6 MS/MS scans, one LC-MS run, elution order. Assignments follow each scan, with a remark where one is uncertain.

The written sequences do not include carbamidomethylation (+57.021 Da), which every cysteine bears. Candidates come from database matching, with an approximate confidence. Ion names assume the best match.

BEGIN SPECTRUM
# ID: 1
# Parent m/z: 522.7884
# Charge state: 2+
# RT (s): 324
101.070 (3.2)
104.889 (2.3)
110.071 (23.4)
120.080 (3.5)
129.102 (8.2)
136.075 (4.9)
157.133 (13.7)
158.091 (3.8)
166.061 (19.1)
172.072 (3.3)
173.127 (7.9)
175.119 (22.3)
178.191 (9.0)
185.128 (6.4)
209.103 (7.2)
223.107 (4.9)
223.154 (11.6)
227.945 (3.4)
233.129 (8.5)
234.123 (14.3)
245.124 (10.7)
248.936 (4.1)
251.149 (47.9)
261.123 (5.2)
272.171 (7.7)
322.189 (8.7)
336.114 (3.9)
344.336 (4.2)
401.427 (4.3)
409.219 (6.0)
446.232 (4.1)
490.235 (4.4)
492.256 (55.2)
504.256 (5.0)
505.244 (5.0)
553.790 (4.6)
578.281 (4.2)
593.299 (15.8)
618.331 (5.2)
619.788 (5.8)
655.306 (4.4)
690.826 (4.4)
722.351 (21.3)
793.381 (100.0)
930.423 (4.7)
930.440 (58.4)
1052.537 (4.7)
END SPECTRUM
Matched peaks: none
Shortlist: no reliable match
Neutral mass: 1043.562 Da

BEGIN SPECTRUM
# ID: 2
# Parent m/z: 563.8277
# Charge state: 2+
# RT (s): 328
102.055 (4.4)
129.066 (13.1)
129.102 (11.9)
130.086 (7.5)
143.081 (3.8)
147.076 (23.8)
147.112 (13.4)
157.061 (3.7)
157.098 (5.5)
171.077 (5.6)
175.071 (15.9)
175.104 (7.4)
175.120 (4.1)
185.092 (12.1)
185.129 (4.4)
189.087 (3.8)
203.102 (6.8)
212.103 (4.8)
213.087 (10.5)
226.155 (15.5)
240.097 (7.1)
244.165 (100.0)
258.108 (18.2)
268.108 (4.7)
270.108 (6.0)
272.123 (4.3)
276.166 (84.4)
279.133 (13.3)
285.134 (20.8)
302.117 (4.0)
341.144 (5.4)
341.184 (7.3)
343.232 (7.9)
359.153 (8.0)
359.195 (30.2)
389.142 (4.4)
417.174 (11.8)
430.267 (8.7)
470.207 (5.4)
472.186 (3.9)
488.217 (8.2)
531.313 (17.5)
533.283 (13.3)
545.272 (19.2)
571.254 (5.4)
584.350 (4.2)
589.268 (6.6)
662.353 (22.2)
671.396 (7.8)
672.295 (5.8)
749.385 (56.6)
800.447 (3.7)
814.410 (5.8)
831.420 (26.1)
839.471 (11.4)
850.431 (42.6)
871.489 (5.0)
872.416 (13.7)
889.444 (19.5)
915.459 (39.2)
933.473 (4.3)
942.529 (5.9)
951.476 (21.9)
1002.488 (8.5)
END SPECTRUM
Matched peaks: none
Shortlist: no confident match
Neutral mass: 1125.641 Da

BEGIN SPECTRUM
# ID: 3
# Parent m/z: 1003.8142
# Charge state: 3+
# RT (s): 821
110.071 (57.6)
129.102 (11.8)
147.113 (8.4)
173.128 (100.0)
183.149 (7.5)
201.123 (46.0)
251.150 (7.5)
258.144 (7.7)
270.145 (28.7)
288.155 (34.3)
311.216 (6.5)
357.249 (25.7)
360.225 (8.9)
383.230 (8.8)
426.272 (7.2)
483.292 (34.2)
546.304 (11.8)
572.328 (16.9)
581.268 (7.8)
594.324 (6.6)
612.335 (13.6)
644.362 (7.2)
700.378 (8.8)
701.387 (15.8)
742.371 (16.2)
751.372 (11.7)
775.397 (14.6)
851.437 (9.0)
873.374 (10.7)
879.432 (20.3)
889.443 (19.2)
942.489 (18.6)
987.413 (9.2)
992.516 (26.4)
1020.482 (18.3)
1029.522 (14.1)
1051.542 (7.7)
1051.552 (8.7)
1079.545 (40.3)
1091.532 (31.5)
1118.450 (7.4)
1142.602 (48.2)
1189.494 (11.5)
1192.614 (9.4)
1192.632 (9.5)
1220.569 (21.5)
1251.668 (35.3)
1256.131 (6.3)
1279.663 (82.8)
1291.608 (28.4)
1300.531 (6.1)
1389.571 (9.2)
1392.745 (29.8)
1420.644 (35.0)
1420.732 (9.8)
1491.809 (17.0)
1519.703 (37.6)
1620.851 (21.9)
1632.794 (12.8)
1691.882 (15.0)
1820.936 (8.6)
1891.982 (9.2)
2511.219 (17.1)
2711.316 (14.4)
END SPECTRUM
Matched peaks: none
Shortlist: not identified
Neutral mass: 3008.421 Da

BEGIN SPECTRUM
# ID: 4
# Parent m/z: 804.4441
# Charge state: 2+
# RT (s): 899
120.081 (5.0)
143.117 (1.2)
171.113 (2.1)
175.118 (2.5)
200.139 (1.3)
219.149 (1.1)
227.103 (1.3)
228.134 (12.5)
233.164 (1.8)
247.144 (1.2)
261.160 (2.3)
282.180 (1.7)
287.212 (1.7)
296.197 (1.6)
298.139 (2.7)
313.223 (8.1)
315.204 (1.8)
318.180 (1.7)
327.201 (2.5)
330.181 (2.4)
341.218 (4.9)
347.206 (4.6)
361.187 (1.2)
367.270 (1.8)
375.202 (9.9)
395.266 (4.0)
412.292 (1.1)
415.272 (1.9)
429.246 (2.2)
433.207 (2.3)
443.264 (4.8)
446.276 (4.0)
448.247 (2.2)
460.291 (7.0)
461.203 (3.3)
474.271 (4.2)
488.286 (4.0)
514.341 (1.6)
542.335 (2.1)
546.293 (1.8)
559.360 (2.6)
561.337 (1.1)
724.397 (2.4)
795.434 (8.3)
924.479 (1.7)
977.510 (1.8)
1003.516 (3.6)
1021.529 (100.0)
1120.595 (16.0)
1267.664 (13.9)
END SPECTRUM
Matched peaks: none
Shortlist: unassigned
Neutral mass: 1606.874 Da

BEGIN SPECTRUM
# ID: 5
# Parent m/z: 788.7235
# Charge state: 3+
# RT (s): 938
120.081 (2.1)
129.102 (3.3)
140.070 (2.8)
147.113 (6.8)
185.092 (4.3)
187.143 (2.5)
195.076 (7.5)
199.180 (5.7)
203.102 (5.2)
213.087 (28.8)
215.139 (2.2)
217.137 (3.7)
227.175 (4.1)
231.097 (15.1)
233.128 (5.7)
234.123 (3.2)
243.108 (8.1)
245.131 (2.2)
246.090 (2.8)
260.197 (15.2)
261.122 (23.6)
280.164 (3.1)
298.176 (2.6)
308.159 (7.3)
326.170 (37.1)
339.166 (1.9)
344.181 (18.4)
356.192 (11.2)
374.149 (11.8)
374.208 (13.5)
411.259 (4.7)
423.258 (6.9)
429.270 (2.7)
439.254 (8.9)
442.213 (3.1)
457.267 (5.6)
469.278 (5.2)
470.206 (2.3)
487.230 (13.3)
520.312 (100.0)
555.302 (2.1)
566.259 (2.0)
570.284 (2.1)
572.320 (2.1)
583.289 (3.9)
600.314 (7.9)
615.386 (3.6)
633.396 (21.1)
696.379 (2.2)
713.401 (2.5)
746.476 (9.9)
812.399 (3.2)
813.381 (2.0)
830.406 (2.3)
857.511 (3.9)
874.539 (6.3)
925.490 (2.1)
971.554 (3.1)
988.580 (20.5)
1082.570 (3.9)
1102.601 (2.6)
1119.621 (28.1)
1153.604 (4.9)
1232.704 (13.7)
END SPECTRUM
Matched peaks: none
Shortlist: unidentified
Neutral mass: 2363.149 Da

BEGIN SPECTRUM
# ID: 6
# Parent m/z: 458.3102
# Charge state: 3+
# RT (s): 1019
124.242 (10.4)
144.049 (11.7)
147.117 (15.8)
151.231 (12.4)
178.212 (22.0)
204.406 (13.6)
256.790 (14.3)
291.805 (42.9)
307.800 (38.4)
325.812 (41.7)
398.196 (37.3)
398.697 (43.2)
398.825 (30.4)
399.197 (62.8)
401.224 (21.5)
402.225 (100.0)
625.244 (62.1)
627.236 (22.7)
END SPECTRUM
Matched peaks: none
Shortlist: unidentified
Neutral mass: 1371.909 Da

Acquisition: The protease used was trypsin. Spectra were acquired on Orbitrap Fusion Lumos.